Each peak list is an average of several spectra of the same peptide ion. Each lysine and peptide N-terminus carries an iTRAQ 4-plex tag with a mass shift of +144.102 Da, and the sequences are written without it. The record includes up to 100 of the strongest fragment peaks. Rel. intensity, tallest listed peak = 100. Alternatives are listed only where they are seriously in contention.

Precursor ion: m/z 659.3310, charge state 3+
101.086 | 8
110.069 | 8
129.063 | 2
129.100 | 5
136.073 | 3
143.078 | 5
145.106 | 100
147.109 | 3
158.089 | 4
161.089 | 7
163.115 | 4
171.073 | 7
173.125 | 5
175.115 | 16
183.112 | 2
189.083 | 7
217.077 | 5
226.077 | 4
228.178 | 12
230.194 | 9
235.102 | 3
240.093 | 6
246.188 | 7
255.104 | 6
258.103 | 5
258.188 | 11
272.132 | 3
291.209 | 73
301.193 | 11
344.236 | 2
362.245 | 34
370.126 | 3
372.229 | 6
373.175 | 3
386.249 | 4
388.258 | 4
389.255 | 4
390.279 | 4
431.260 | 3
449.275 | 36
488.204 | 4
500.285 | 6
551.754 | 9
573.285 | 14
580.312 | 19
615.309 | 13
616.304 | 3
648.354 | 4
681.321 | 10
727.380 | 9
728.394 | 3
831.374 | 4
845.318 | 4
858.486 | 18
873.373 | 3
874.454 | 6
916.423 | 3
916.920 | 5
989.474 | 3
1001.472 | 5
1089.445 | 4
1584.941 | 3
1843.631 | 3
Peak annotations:
- 291.209: y1 +K
- 362.245: y2 +A
- 449.275: y3 +S
- 580.312: y4 +M
- 727.380: y5 +F
- 989.474: y7 +DF
- 573.285: y8^2+ +R
- 681.321: y10^2+ +TD
- 258.188: b1 +I
- 372.229: b2 +N
- 500.285: b3 +Q
- 615.309: b4 +D
- 831.374: b6 +TD
- 551.754: b8^2+ +RD
- 431.260: y3-H2O
- 230.194: a1
- 344.236: a2
- 189.083: int(DT-CO)
- 217.077: int(DT)
- 272.132: int(DR)
- 373.175: int(TDR)
- 488.204: int(DTDR)
- 145.106: tag ion
- 616.304: b4 M+1
- 728.394: y5 M+1
Plausible peptides:
#1 INQDTDRDFFMSAK, firm
Mods: only the fixed ones
Chemical formula: C80[13C]6H134N22[15N]2O27S
Calculated monoisotopic mass: 1974.9713 Da
Share of listed intensity explained: 65%
From protein: ATP-dependent Clp protease proteolytic subunit 5, chloroplastic (CLPP5, Q9S834)

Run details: The sample originates from Arabidopsis thaliana. For these spectra the fragmentation method was HCD.